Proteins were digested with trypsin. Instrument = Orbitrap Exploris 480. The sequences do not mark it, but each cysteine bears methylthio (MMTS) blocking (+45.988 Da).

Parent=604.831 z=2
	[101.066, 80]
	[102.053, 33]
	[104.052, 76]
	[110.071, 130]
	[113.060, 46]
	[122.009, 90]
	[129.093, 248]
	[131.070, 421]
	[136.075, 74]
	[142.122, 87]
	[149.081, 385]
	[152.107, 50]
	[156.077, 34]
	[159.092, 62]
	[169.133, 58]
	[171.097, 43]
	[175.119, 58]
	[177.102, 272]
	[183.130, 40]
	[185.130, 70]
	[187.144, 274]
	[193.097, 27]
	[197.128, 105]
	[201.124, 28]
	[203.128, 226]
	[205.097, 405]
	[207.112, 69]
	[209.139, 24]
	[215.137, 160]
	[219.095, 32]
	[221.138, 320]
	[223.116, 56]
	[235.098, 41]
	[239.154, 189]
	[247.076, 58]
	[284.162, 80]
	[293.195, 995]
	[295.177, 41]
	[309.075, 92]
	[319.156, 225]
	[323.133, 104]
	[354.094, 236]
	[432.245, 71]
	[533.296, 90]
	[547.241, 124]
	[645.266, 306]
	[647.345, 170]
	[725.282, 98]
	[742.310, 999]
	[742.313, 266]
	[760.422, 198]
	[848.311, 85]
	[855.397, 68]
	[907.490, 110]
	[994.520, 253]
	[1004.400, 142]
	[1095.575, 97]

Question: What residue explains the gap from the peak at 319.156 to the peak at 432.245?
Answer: The observed gap, 113.089, agrees with the residue mass of leucine or isoleucine (L/I), 113.084.

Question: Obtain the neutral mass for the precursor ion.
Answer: The value is 1207.647 Da, the product of (m/z − 1.00728) and 2.

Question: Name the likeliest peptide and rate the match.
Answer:
- LTSFINTLN[+0.9840]GK (strong, 95%)

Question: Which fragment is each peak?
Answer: y3 at 319.156, y4 at 432.245, y5 at 533.296, y6 at 647.345, y7 at 760.422, y8 at 907.490, y9 at 994.520, y10 at 1095.575, b2 at 215.137, b2-H2O at 197.128, b3-H2O at 284.162, a2 at 187.144

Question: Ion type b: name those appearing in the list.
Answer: b2.

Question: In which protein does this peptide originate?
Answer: 26S proteasome non-ATPase regulatory subunit 4 (PSMD4, A0AAD8CKB8, Acipenser oxyrinchus), residues 153 to 163.

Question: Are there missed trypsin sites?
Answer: None.

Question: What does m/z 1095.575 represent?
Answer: At m/z 1095.575 the ion is y10, which denotes the last 10 residues (TSFINTLNGK), charge 1+.